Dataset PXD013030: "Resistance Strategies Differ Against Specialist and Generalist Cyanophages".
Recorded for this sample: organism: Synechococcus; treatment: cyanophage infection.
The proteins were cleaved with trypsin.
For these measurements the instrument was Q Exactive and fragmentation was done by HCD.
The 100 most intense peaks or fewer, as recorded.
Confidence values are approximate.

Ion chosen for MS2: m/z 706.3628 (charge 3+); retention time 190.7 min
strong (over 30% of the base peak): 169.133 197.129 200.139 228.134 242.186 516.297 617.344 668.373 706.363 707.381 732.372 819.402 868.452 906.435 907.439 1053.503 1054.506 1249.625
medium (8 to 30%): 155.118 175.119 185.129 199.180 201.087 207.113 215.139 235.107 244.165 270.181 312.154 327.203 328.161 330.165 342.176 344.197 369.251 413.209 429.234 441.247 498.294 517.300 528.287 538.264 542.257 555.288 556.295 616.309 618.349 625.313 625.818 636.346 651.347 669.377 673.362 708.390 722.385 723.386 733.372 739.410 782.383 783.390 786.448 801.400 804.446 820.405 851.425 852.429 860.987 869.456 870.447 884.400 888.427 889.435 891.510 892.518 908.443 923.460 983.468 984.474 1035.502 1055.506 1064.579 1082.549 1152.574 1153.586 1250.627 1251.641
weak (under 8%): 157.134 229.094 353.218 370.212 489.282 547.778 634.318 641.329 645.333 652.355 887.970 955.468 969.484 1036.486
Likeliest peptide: [Carbamidomethyl]-GIVNNLAEPVFSSDTPMIR, probability 30%; else other, probability 70%
Neutral mass: 2116.067 Da
Peak assignments:
* 157.134 = int. LA-CO
* 169.133 = int. PV-CO
* 175.119 = y1
* 185.129 = int. LA
* 197.129 = int. PV
* 200.139 = a2
* 201.087 = int. AE
* 207.113 = int. FS-CO
* 228.134 = b2
* 229.094 = int. NN
* 235.107 = int. FS
* 327.203 = b3
* 328.161 = int. VNN
* 342.176 = int. NNL
* 344.197 = int. PVF
* 441.247 = b4
* 516.297 = y4
* 517.300 = y4 isotope
* 538.264 = b5-NH3
* 555.288 = b5
* 556.295 = b5 isotope
* 616.309 = y11-H2O 2+
* 617.344 = y5
* 618.349 = y5 isotope
* 625.313 = y11 2+
* 625.818 = y11 2+ isotope
* 651.347 = b6-NH3
* 652.355 = b6-NH3 isotope
* 668.373 = b6
* 669.377 = b6 isotope
* 706.363 = precursor 3+
* 722.385 = b7-NH3
* 723.386 = b7-NH3 isotope
* 732.372 = y6
* 733.372 = y6 isotope
* 739.410 = b7
* 801.400 = y7-H2O
* 819.402 = y7
* 820.405 = y7 isotope
* 851.425 = b8-NH3
* 852.429 = b8-NH3 isotope
* 868.452 = b8
* 869.456 = b8 isotope
* 888.427 = y8-H2O
* 889.435 = y8-H2O isotope
* 906.435 = y8
* 907.439 = y8 isotope
* 908.443 = y8 2nd isotope
* 1035.502 = y9-H2O
* 1036.486 = y9-NH3
* 1053.503 = y9
* 1054.506 = y9 isotope
* 1055.506 = y9 2nd isotope
* 1064.579 = b10
* 1152.574 = y10
* 1153.586 = y10 isotope
* 1249.625 = y11
* 1250.627 = y11 isotope
* 1251.641 = y11 2nd isotope